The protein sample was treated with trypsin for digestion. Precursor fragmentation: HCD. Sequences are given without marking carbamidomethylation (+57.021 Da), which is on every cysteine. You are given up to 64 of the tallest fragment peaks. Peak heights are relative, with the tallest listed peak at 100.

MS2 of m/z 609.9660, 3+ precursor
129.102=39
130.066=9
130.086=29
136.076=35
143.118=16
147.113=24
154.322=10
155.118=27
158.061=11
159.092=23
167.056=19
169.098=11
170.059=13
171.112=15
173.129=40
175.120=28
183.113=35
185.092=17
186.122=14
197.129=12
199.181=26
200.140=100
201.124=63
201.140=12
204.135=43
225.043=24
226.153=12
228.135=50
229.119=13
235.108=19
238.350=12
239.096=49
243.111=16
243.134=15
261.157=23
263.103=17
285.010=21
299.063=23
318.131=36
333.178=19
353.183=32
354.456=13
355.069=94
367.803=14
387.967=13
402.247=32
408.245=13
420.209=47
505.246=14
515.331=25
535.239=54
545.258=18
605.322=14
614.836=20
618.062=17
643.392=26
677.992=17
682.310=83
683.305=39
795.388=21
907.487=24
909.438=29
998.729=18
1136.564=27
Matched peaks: 129.102 y1-H2O, 130.086 y1-NH3, 147.113 y1, 186.122 y2-H2O, 200.140 a2, 204.135 y2, 228.135 b2, 318.131 internal TTD, 333.178 y3, 420.209 y4, 535.239 y5, 545.258 b5, 682.310 y6, 795.388 y7, 909.438 y8, 1136.564 y10
Rank 1: NLTTDFVQNLFDSEGK
Est. probability: 0.99
Elemental formula: C80H122N20O29
Theoretical neutral mass: 1826.8687 Da
Precursor error: +4.1 ppm
Share of listed intensity explained: 37%
Bonds covered: 11 of 15
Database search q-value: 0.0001
Residues the ladder does not order: N1-L2, T3-D5, V7-Q8